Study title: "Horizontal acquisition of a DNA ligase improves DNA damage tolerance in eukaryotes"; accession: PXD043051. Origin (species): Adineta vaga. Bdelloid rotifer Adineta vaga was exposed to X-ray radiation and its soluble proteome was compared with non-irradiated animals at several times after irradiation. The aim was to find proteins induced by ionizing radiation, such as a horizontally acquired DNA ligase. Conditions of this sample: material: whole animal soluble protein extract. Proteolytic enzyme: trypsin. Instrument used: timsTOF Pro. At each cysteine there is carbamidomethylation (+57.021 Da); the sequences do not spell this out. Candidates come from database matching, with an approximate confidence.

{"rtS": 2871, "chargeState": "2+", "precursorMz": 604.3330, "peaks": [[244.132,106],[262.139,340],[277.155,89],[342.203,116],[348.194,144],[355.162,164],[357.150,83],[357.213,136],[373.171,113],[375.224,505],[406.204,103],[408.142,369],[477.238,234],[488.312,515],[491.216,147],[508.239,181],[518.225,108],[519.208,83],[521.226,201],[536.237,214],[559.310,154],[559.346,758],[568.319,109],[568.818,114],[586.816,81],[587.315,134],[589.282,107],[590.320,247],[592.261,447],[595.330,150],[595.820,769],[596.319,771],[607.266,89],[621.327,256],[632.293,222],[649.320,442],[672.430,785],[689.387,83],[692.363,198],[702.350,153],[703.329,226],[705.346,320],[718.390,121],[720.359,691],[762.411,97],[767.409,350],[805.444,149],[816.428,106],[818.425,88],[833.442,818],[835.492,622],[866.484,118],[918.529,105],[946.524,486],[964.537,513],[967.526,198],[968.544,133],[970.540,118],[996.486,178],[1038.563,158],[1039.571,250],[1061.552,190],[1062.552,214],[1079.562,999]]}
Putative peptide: KDEYLALLDK
Reliability: very high, 99%
Modified residues: none
Formula: C55H90N12O18
Calculated monoisotopic mass: 1206.6496 Da
Error: +1.5 ppm
Intensity explained: 76%
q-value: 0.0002
Precursor neutral mass: 1206.651 Da
Fragment ions:
244.13 → b2
262.14 → y2
277.16 → internal YL
342.20 → internal LLD
348.19 → internal YLA
355.16 → b3-H2O
357.21 → y3-H2O
373.17 → b3
375.22 → y3
408.14 → internal DEY
477.24 → internal EYLA
488.31 → y4
508.24 → a4
518.23 → b4-H2O
519.21 → b4-NH3
521.23 → internal DEYL
536.24 → b4
559.35 → y5
595.33 → parent-H2O(2+)
595.82 → parent-NH3(2+)
596.32 → parent-NH3(2+)+i
621.33 → a5
632.29 → b5-NH3
649.32 → b5
672.43 → y6
692.36 → a6
702.35 → b6-H2O
703.33 → b6-NH3
720.36 → b6
805.44 → a7
833.44 → b7
835.49 → y7
918.53 → a8
946.52 → b8
964.54 → y8
1061.55 → b9
1062.55 → b9+i
1079.56 → y9